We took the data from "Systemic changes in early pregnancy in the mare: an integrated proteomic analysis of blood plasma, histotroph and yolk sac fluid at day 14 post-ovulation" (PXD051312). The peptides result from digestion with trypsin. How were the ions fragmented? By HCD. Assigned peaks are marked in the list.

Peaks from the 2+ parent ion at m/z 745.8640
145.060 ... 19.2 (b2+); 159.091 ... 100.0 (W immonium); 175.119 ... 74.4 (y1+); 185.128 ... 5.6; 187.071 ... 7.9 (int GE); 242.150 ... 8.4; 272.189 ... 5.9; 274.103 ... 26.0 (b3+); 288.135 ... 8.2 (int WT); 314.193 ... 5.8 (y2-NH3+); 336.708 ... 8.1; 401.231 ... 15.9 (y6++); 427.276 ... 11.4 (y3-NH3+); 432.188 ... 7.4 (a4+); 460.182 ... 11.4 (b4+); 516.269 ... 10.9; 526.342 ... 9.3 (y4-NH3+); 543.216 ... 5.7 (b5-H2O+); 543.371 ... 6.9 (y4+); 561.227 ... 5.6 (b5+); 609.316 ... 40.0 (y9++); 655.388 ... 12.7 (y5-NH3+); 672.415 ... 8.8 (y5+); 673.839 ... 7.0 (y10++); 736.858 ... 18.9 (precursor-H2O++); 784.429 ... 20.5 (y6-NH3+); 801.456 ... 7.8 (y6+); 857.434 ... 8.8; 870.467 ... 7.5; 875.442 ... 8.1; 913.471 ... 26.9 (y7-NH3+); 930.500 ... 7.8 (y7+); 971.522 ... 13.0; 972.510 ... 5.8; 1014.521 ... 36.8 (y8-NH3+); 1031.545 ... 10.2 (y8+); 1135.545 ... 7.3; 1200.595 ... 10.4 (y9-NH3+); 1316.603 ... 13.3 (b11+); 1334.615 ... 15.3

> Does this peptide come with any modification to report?
None to report.

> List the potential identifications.
SGEWTEEEVLRR
Posterior probability: 99%

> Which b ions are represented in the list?
b2, b3, b4, b5 and b11.